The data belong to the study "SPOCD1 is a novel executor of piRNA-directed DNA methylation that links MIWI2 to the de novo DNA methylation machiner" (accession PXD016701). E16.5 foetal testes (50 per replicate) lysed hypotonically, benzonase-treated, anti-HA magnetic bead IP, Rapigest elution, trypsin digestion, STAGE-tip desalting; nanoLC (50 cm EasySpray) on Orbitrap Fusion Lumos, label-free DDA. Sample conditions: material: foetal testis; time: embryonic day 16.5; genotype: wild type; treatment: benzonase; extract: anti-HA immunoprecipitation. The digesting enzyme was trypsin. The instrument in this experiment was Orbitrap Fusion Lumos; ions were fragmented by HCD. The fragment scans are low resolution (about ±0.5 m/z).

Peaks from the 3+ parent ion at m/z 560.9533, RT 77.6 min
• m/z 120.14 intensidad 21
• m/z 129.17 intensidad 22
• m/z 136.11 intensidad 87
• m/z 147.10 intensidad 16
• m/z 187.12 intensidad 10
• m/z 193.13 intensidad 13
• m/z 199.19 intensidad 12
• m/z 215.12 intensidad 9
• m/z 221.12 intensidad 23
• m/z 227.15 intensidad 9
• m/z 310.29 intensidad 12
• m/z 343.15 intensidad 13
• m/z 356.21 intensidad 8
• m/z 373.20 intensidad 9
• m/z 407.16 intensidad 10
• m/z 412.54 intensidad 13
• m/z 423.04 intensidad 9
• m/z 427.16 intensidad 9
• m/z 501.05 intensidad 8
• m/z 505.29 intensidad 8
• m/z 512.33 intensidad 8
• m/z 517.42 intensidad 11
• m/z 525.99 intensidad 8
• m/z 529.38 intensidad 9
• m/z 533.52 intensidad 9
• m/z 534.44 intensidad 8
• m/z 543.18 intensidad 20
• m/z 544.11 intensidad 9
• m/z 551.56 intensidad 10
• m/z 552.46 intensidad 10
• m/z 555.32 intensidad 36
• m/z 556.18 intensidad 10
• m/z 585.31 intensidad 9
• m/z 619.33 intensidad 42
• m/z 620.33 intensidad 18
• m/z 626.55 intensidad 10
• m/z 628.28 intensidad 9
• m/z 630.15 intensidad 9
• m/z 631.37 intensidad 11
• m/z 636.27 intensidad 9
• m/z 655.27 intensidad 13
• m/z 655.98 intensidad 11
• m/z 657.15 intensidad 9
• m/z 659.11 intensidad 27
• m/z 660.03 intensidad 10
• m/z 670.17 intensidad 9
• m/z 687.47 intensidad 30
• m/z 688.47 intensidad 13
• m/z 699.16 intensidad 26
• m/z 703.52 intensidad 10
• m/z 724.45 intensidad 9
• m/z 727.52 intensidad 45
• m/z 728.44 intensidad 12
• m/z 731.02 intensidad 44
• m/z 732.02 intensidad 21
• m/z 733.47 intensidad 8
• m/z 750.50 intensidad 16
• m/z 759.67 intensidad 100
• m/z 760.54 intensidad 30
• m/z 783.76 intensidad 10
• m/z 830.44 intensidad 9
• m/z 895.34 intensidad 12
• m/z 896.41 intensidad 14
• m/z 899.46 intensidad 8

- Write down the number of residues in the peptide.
  15 residues.

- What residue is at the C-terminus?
  The residue is lysine (K).

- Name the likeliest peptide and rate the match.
  1. YGSGPSRFPLPDM[Oxidation]LK | 0.99

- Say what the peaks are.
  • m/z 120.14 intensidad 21 [F immonium]
• m/z 129.17 intensidad 22 [?]
• m/z 136.11 intensidad 87 [Y immonium]
• m/z 147.10 intensidad 16 [y1]
• m/z 187.12 intensidad 10 [?]
• m/z 193.13 intensidad 13 [a2]
• m/z 199.19 intensidad 12 [?]
• m/z 215.12 intensidad 9 [?]
• m/z 221.12 intensidad 23 [b2]
• m/z 227.15 intensidad 9 [?]
• m/z 310.29 intensidad 12 [?]
• m/z 343.15 intensidad 13 [?]
• m/z 356.21 intensidad 8 [?]
• m/z 373.20 intensidad 9 [?]
• m/z 407.16 intensidad 10 [y3]
• m/z 412.54 intensidad 13 [?]
• m/z 423.04 intensidad 9 [?]
• m/z 427.16 intensidad 9 [?]
• m/z 501.05 intensidad 8 [?]
• m/z 505.29 intensidad 8 [y4-NH3]
• m/z 512.33 intensidad 8 [?]
• m/z 517.42 intensidad 11 [?]
• m/z 525.99 intensidad 8 [?]
• m/z 529.38 intensidad 9 [?]
• m/z 533.52 intensidad 9 [?]
• m/z 534.44 intensidad 8 [?]
• m/z 543.18 intensidad 20 [?]
• m/z 544.11 intensidad 9 [?]
• m/z 551.56 intensidad 10 [?]
• m/z 552.46 intensidad 10 [?]
• m/z 555.32 intensidad 36 [precursor-H2O+++]
• m/z 556.18 intensidad 10 [?]
• m/z 585.31 intensidad 9 [?]
• m/z 619.33 intensidad 42 [y5]
• m/z 620.33 intensidad 18 [y5 M+1]
• m/z 626.55 intensidad 10 [?]
• m/z 628.28 intensidad 9 [?]
• m/z 630.15 intensidad 9 [?]
• m/z 631.37 intensidad 11 [?]
• m/z 636.27 intensidad 9 [?]
• m/z 655.27 intensidad 13 [?]
• m/z 655.98 intensidad 11 [?]
• m/z 657.15 intensidad 9 [?]
• m/z 659.11 intensidad 27 [y11++]
• m/z 660.03 intensidad 10 [?]
• m/z 670.17 intensidad 9 [?]
• m/z 687.47 intensidad 30 [y12++]
• m/z 688.47 intensidad 13 [?]
• m/z 699.16 intensidad 26 [?]
• m/z 703.52 intensidad 10 [?]
• m/z 724.45 intensidad 9 [?]
• m/z 727.52 intensidad 45 [?]
• m/z 728.44 intensidad 12 [?]
• m/z 731.02 intensidad 44 [y13++]
• m/z 732.02 intensidad 21 [?]
• m/z 733.47 intensidad 8 [?]
• m/z 750.50 intensidad 16 [?]
• m/z 759.67 intensidad 100 [y14++]
• m/z 760.54 intensidad 30 [?]
• m/z 783.76 intensidad 10 [?]
• m/z 830.44 intensidad 9 [?]
• m/z 895.34 intensidad 12 [?]
• m/z 896.41 intensidad 14 [?]
• m/z 899.46 intensidad 8 [?]

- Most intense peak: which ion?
  m/z 759.67 is labelled y14++, which refers to the last 14 residues (GSGPSRFPLPDMLK), charge 2+.